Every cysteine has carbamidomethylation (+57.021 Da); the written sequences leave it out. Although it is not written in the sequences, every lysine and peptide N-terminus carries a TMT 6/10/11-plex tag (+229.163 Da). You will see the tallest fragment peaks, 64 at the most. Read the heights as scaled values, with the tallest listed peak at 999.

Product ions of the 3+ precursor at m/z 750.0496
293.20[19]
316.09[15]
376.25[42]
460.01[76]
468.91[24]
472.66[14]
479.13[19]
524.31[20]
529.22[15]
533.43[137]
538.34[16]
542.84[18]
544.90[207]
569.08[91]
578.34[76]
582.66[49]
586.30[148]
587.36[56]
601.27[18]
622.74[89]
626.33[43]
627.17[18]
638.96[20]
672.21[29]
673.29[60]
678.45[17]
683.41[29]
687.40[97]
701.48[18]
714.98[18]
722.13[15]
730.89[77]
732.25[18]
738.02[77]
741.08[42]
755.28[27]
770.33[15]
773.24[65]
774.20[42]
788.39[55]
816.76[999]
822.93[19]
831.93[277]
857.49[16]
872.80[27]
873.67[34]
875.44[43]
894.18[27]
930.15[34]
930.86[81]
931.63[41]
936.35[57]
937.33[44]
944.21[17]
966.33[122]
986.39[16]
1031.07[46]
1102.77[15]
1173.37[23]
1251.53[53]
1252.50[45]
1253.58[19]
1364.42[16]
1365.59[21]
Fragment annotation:
ion	m/z
y1	376.25
b9-H2O²⁺	578.34
y3	586.30
b10²⁺	622.74
b4-H2O	683.41
b11²⁺	687.40
b12²⁺	730.89
b14²⁺	831.93
y6	875.44
b9	1173.37
Candidate peptides:
- DEVQNEGTAAESDSPLK (confidence 99%)
Modifications: only the fixed ones
Chemical formula: C88[13C]8H156N22[15N]2O37
Calculated mass: 2247.1272 Da
Matched intensity: 22%
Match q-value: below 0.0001
From protein: Cell cycle and apoptosis regulator protein 2 (Ccar2, Q8VDP4)
Protein positions: 599-615
Organism: Mus musculus
Precursor neutral mass: 2247.127 Da
Order taken from the database: D1-A9, D13-S14, P15-L16

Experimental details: Source organism: Mus musculus. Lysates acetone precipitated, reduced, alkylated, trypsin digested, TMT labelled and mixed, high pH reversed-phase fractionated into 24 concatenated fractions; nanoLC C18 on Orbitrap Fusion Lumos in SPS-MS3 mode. Cleaved with trypsin. Fragmentation technique: CID. Expect fragment mass errors of up to 0.5 m/z.